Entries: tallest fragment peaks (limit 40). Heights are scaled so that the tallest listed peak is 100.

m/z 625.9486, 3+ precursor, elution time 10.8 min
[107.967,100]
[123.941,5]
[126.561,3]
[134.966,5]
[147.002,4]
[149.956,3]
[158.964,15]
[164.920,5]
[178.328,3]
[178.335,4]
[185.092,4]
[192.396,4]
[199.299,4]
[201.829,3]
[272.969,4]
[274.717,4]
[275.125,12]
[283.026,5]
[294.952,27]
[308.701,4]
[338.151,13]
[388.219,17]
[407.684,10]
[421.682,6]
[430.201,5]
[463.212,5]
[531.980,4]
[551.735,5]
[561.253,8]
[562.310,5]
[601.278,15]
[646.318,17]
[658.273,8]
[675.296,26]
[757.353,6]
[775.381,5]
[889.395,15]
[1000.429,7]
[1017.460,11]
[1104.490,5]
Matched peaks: {"675.296": "b6", "388.219": "y4", "646.318": "y7", "889.395": "y9", "601.278": "y12++", "338.151": "b6++", "275.125": "b2", "1017.460": "y10", "561.253": "b5", "658.273": "b6-NH3", "1000.429": "y10-NH3", "757.353": "y8-NH3", "421.682": "b8-NH3++", "551.735": "b10++", "1104.490": "y11", "185.092": "PS internal"}
Best hit: HHGTQNPSQDQGNSPSGK
ID confidence: 99%
PTMs: none; Chemical formula: C74H114N28O30; Calculated monoisotopic mass: 1874.8256 Da; Precursor mass error: -0.8 ppm; Intensity explained: 43%; Bonds covered: 9 of 17; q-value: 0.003; Protein: Semenogelin-2 (SEMG2, Q02383); Observed mass: 1874.824 Da; Order not fixed by the main ion series: G3-Q5, G12-S14, P15-K18

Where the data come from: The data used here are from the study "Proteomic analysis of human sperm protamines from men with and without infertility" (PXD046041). Source species: Homo sapiens. The proteins underwent trypsin digestion. Instrument for these spectra: Orbitrap Fusion Lumos.